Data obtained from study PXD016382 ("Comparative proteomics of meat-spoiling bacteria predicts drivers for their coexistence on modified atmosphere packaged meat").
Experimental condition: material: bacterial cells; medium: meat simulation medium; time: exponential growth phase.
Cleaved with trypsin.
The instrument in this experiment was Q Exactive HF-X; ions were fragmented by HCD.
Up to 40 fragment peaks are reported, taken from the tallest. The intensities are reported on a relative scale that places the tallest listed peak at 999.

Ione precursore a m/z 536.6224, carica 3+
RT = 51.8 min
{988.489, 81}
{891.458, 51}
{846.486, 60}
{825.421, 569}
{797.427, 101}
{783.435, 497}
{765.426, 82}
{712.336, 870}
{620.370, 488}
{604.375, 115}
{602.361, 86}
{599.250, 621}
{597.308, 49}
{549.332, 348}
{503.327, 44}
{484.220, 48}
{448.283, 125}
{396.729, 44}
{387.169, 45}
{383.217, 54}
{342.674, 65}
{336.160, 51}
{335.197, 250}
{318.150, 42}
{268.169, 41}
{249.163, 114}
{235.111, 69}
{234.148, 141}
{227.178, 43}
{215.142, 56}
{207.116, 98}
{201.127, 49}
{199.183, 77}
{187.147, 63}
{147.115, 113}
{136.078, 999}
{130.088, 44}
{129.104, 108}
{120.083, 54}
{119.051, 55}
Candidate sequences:
1. DDRPDLLYATLTSK, 99%
Mods: none
Molecular formula: C70H114N18O25
Monoisotopic mass: 1606.8203 Da
Mass error: +15.6 ppm
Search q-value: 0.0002
Protein: Protein translocase subunit SecA (secA, A0A2R7ZY25)
Protein positions: 401-414
Order not shown by the fragments: D1-R3
Assigned peaks: 136.078: imm Y; 712.336: b6; 599.250: b5; 825.421: b7; 783.435: y7; 620.370: y6; 549.332: y5; 335.197: y3; 234.148: y2; 448.283: y4; 147.115: y1; 129.104: y1-H2O; 797.427: a7; 207.116: YA-CO internal; 602.361: y6-H2O; 765.426: y7-H2O; 988.489: b8; 199.183: LL-CO internal; 235.111: YA internal; 187.147: TL-CO internal; 215.142: TL internal; 383.217: y7-H2O++; 336.160: YAT internal; 484.220: b4; 387.169: b3; 130.088: y1-NH3; 227.178: LL internal; 318.150: YAT-H2O internal